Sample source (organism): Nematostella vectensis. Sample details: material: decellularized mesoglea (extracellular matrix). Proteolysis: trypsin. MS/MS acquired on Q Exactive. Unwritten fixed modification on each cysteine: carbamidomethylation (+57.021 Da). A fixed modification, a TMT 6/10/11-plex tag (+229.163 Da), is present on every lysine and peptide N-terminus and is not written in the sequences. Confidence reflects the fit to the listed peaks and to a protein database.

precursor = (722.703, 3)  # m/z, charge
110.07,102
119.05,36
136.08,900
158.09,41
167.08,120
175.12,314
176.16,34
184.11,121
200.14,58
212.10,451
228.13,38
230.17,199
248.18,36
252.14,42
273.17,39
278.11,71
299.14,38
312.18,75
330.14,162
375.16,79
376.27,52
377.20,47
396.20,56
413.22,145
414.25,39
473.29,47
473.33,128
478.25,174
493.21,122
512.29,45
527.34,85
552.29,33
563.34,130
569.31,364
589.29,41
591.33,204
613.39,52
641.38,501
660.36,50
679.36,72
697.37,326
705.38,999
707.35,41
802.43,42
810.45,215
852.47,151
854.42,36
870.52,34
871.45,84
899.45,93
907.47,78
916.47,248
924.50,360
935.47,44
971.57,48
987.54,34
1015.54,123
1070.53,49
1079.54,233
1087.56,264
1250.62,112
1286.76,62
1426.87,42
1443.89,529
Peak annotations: 175.12 y1 | 312.18 y2 | 413.22 y3 | 512.29 y4 | 569.31 y5 | 697.37 y6 | 810.45 y7 | 924.50 y8 | 1087.56 y9 | 1250.62 y10 | 377.20 b1 | 478.25 b2 | 591.33 b3 | 705.38 b4 | 802.43 b5 | 916.47 b6 | 1079.54 b7 | 158.09 y1-NH3 | 396.20 y3-NH3 | 552.29 y5-NH3 | 679.36 y6-H2O | 907.47 y8-NH3 | 1070.53 y9-NH3 | 414.25 b2-CH4SO | 527.34 b3-CH4SO | 641.38 b4-CH4SO | 852.47 b6-CH4SO | 899.45 b6-NH3 | 1015.54 b7-CH4SO | 563.34 a3 | 184.11 internal NP-CO | 200.14 internal LN-CO | 212.10 internal NP | 228.13 internal LN | 278.11 internal NY | 375.16 internal PNY | 110.07 imm. H | 136.08 imm. Y | 230.17 tag ion
Top hit: M(ox)TLNPNYYNLQGVTHR
Assignment confidence: 0.99
Modifications: oxidation on M1
Calculated mass: 2165.0891 Da
Explained intensity: 80%
Backbone bonds with an ion: 15 of 15
From protein: U5 small nuclear ribonucleoprotein 200 kDa helicase (NEMVEDRAFT_v1g158557, A7RH22)
Organism: Nematostella vectensis
Observed mass: 2165.087 Da
Order taken from the database: none